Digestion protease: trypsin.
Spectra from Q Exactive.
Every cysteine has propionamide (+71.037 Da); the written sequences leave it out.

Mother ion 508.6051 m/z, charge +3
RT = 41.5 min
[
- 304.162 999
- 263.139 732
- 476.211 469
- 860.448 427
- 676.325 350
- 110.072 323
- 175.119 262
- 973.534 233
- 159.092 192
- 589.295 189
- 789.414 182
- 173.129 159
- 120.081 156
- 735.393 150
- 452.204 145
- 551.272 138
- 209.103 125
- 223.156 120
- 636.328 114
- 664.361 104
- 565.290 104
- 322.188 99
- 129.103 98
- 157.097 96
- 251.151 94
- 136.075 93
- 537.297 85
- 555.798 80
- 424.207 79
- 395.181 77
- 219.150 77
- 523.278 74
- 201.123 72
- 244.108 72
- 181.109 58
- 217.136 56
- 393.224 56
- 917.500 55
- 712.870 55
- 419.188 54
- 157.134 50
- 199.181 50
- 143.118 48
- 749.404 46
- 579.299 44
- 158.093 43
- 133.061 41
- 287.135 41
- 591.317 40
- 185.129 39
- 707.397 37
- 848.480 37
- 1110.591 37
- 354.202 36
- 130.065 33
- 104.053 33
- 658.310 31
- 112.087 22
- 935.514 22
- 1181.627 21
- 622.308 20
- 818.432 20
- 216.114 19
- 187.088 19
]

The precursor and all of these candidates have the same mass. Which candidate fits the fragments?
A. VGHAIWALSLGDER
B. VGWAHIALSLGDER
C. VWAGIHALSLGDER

B; VGWAHIALSLGDER. Totals of matched b and y ions: 14 for A, 20 for B and 15 for C.

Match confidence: confident
Assignments: imm. H 110.072 | imm. R-NH3 112.087 | a2 129.103 | b2 157.097 | internal IA-CO 157.134 | y1-NH3 158.093 | imm. W 159.092 | internal LS-CO 173.129 | y1 175.119 | internal AH-CO 181.109 | internal IA 185.129 | internal LS 201.123 | internal AH 209.103 | internal GW-CO 216.114 | internal HI-CO 223.156 | internal GW 244.108 | internal HI 251.151 | y2-NH3 287.135 | y2 304.162 | internal AHI 322.188 | internal AHIA 393.224 | internal WAH 395.181 | y3 419.188 | internal GWAH 452.204 | y4 476.211 | a5 523.278 | b5 551.272 | y10++ 555.798 | y5 589.295 | y11++ 591.317 | y6-H2O 658.310 | b6 664.361 | y6 676.325 | a7 707.397 | y13++ 712.870 | b7 735.393 | y7 789.414 | b8 848.480 | y8 860.448 | b9-H2O 917.500 | b9 935.514 | y9 973.534 | y10 1110.591 | y11 1181.627